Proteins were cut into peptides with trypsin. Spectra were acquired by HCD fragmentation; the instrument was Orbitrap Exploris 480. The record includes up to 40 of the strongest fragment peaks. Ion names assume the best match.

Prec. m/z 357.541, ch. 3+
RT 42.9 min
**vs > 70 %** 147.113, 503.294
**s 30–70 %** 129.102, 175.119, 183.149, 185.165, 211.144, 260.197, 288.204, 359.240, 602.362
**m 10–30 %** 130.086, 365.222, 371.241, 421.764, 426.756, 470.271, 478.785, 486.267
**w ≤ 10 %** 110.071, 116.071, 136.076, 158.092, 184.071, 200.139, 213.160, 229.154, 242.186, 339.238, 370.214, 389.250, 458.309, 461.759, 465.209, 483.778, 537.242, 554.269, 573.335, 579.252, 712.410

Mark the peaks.
175.119 (y1), 288.204 (y2), 359.240 (y3), 458.309 (y4), 573.335 (y5), 365.222 (y6(2+)), 421.764 (y7(2+)), 478.785 (y8(2+)), 158.092 (y1-17), 712.410 (y6-17), 470.271 (y8-17(2+))

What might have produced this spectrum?
NNIRDVALR - confident, 99%

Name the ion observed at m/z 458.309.
That's y4 at m/z 458.309, in other words the last 4 residues (VALR), charge 1+.